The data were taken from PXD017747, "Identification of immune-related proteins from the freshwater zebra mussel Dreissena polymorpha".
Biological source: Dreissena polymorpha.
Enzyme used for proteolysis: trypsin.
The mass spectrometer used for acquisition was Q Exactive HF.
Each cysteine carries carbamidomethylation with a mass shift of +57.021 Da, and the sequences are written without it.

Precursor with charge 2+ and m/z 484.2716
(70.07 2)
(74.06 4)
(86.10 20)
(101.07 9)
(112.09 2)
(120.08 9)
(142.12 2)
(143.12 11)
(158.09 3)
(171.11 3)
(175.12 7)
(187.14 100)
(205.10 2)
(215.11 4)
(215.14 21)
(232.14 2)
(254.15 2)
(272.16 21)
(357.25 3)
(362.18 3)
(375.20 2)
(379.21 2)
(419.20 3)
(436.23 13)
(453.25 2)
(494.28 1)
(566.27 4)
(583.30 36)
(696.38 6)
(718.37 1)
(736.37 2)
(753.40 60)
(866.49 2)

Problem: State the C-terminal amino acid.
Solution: R, that is, arginine.

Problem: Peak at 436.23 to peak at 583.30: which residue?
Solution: The two peaks differ by 147.07; this matches phenylalanine (F), residue mass 147.07.

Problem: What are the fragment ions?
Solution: 175.12 -> y1; 232.14 -> y2; 379.21 -> y3; 436.23 -> y4; 583.30 -> y5; 696.38 -> y6; 753.40 -> y7; 866.49 -> y8; 215.14 -> b2; 272.16 -> b3; 158.09 -> y1-NH3; 215.11 -> y2-NH3; 362.18 -> y3-NH3; 419.20 -> y4-NH3; 566.27 -> y5-NH3; 736.37 -> y7-NH3; 254.15 -> b3-H2O; 74.06 -> a1; 187.14 -> a2; 143.12 -> int LG-CO; 171.11 -> int LG; 205.10 -> int FG; 375.20 -> int GIFG; 86.10 -> immonium L/I; 112.09 -> immonium R-NH3; 120.08 -> immonium F

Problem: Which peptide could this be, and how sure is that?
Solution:
1) TLGIFGFGR (confident, 99%)

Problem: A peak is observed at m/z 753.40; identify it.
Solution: Ion y7 is the peak at m/z 753.40: the last 7 residues (GIFGFGR), charge 1+.

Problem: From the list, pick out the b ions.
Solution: b2 and b3.

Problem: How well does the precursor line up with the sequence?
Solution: Computed m/z 484.2716, giving -0.1 ppm error.